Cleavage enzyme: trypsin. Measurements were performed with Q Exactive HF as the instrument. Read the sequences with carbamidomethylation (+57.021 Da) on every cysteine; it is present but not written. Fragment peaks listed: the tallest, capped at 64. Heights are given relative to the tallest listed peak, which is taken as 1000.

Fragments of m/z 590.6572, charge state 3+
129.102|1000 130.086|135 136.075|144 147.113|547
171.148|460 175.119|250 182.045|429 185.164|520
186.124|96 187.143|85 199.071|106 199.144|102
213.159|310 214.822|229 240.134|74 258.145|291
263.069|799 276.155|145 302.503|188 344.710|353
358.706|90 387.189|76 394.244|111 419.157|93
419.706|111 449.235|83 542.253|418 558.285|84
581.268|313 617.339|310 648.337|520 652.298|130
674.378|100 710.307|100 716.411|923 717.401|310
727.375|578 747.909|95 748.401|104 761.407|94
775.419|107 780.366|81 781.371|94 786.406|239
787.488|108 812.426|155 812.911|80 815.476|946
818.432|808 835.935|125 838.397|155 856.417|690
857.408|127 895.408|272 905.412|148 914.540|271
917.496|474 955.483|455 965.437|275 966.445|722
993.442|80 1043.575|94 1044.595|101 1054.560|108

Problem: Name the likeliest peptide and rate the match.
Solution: {"VVDRFVVVEGKHEEK": 0.99}

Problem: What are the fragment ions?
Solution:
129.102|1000[y1-H2O] 130.086|135[y1-NH3] 136.075|144[unassigned] 147.113|547[y1]
171.148|460[a2] 175.119|250[unassigned] 182.045|429[unassigned] 185.164|520[unassigned]
186.124|96[internal GK] 187.143|85[unassigned] 199.071|106[unassigned] 199.144|102[b2]
213.159|310[unassigned] 214.822|229[unassigned] 240.134|74[unassigned] 258.145|291[y2-H2O]
263.069|799[unassigned] 276.155|145[y2] 302.503|188[unassigned] 344.710|353[unassigned]
358.706|90[b6 2+] 387.189|76[y3-H2O] 394.244|111[unassigned] 419.157|93[unassigned]
419.706|111[y7-H2O 2+] 449.235|83[unassigned] 542.253|418[y4] 558.285|84[unassigned]
581.268|313[unassigned] 617.339|310[b5] 648.337|520[unassigned] 652.298|130[unassigned]
674.378|100[b12-H2O 2+] 710.307|100[unassigned] 716.411|923[b6] 717.401|310[unassigned]
727.375|578[y6] 747.909|95[b13 2+] 748.401|104[unassigned] 761.407|94[unassigned]
775.419|107[unassigned] 780.366|81[unassigned] 781.371|94[unassigned] 786.406|239[y13 2+]
787.488|108[unassigned] 812.426|155[b14 2+] 812.911|80[unassigned] 815.476|946[b7]
818.432|808[unassigned] 835.935|125[y14 2+] 838.397|155[y7-H2O] 856.417|690[y7]
857.408|127[unassigned] 895.408|272[unassigned] 905.412|148[unassigned] 914.540|271[b8]
917.496|474[unassigned] 955.483|455[y8] 965.437|275[unassigned] 966.445|722[unassigned]
993.442|80[unassigned] 1043.575|94[b9] 1044.595|101[unassigned] 1054.560|108[y9]